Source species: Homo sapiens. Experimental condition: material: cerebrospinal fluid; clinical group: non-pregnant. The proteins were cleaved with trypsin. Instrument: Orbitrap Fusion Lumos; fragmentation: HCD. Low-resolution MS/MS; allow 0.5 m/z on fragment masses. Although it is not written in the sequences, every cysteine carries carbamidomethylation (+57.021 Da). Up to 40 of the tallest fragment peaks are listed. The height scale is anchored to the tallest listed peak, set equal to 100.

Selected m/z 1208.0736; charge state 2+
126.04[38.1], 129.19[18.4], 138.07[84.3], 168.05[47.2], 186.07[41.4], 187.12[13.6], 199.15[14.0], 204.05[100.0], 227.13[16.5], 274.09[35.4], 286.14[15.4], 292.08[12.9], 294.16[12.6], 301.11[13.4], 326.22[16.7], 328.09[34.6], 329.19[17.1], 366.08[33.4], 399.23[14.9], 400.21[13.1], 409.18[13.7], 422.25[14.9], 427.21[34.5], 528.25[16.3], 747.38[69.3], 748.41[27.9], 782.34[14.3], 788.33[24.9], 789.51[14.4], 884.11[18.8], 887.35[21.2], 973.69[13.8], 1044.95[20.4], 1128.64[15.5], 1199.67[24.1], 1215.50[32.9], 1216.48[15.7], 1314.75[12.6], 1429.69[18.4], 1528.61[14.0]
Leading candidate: not identified
Neutral mass: 2414.133 Da